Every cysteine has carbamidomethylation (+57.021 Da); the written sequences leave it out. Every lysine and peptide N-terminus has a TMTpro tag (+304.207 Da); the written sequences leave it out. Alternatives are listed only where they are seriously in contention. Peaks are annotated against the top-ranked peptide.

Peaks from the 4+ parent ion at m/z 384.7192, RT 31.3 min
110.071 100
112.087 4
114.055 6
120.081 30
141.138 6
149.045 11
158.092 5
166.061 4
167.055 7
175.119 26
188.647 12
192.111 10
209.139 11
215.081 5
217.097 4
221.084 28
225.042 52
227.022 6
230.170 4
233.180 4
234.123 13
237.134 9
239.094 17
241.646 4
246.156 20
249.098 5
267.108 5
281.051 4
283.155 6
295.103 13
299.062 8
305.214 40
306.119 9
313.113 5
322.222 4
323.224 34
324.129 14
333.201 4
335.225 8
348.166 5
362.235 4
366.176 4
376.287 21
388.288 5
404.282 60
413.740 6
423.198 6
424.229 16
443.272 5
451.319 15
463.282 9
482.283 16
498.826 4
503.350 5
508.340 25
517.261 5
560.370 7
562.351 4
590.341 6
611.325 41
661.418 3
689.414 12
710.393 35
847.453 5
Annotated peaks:
110.07,imm. H
112.09,imm. R-NH3
158.09,y1-NH3
175.12,y1
192.11,y3++
209.14,int(HV-CO)
237.13,int(HV)
241.65,y4++
246.16,y2
249.10,int(EH-H2O)
267.11,int(EH)
283.16,y7+++
305.21,tag ion
306.12,int(GEH-H2O)
324.13,int(GEH)
348.17,int(EHV-H2O)
366.18,int(EHV)
376.29,a1
404.28,b1
413.74,b5++
423.20,int(VGEH)
424.23,y7++
482.28,y4
503.35,b2
517.26,y9++
560.37,b3
611.33,y5
661.42,a4
689.41,b4
710.39,y6
847.45,y7
Best match: VVGEHVEVHAR
P(correct): 0.99
Chemical formula: C61[13C]7H111N19[15N]2O19
Calculated mass: 1534.8541 Da
Precursor error: -4.1 ppm
Intensity explained: 58%
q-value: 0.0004
Taxon: Homo sapiens
Order not fixed by the main ion series: none

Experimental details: Sample organism: Homo sapiens. Peptides were produced with trypsin as the protease. The peptide ions were fragmented by HCD; the mass spectrometer was Orbitrap Exploris 480.